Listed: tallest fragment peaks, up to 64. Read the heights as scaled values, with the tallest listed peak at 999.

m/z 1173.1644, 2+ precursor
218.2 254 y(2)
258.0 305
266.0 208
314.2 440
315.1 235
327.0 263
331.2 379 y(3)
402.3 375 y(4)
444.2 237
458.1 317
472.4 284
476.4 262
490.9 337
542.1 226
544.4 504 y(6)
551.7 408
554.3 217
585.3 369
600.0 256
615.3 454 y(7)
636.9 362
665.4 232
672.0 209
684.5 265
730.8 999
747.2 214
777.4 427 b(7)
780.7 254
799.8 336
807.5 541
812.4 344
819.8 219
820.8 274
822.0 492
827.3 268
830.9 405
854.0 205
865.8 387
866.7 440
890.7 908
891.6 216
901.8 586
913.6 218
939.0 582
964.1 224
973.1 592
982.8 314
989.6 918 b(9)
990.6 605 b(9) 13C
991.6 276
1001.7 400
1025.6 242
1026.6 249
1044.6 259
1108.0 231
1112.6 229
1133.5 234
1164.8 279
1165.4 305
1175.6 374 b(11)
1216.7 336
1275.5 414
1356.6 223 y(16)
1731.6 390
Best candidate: [Gln->pyro-Glu]-QAERPLVIVGEGGLGSLAAAAALAK, probability 99%
Molecular formula: C104H177N29O32 | Bonds covered: 8 of 24 | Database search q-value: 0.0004 | Organism: Methylorubrum extorquens | Neutral mass: 2344.314 Da

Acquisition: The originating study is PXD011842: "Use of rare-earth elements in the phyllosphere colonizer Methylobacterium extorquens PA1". The sample material stems from Methylorubrum extorquens PA1. Cells lysed in 8 M urea by sonication, reduced with TCEP, alkylated with iodoacetamide, trypsin-digested, C18-desalted; nanoLC on a 50 cm EASY-Spray C18 column, Orbitrap Fusion DDA top-speed with HCD and ion-trap MS2. Sample conditions: strain: PA1; material: bacterial cells. Digestion protease: trypsin. For these measurements the instrument was Orbitrap Fusion and fragmentation was done by HCD. Fragment m/z values are accurate only to about 0.5.